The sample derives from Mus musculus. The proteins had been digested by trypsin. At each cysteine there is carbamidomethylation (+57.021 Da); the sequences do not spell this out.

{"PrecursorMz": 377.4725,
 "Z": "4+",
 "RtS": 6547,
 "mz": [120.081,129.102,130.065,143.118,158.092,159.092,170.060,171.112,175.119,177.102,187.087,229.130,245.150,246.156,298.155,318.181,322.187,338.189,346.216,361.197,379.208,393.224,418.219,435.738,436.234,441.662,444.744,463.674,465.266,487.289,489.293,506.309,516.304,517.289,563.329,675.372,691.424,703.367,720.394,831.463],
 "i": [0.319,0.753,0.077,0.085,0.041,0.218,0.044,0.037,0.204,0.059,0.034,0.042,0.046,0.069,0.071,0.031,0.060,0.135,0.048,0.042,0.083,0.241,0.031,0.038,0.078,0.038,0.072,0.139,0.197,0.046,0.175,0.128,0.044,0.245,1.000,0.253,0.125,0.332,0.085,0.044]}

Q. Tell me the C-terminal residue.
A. It is arginine (R).

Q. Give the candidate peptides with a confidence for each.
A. LGFRGVWKGLFAR, 99%

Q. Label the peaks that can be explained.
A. y5 at 563.329, imm F at 120.081, y3 at 393.224, imm W at 159.092, y1 at 175.119, y12^3 at 465.266, y4 at 506.309, y6 at 691.424, a2 at 143.118, y2 at 246.156, y6^2 at 346.216, y2-NH3 at 229.130, internal GFR at 361.197, y1-NH3 at 158.092, b2 at 171.112, internal GFRG at 418.219, b3 at 318.181

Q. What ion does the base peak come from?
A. At m/z 563.329 the ion is y5, which denotes the last 5 residues (GLFAR), charge 1+.

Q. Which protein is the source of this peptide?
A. Solute carrier family 25 member 3 (Slc25a3, Q8VEM8), residues 301 to 313.

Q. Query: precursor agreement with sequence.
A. The error is -0.7 ppm, given a calculated m/z of 377.4728.

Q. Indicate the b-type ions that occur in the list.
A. b2 and b3.